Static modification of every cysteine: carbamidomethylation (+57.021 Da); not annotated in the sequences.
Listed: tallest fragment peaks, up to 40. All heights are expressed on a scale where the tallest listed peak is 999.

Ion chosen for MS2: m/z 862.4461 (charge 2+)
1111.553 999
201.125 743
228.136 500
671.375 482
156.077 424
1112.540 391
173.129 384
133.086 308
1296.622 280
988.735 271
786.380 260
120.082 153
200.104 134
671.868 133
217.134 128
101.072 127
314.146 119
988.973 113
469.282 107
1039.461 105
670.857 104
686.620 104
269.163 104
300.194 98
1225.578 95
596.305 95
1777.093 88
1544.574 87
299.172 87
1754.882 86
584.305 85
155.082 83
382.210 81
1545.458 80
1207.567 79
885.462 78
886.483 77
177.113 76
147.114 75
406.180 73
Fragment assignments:
156.077: y1+ +H
269.163: y2+ +I
469.282: y4+ +SI
584.305: y5+ +D
786.380: y7+ +AM
885.462: y8+ +V
1111.553: y10+ +PE
1225.578: y11+ +N
1296.622: y12+ +A
201.125: b2+ +SL
300.194: b3+ +V
1207.567: y11-H2O+
596.305: b6-NH3+
173.129: a2+
200.104: internal QA
228.136: internal VQ
299.172: internal VQA
314.146: internal QAN
101.072: immonium Q
First choice: SLVQANPEVAMDSIIH (0.99)
Chemical formula: C74H122N20O25S
Calculated monoisotopic mass: 1722.8611 Da
Residues whose order the peaks leave open: S1-L2, P7-E8, A10-M11, S13-I14

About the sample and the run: The sample analysed here came from Homo sapiens. Recorded for this sample: method: Q Exactive, LC-MS/MS. Spectra were acquired by HCD fragmentation.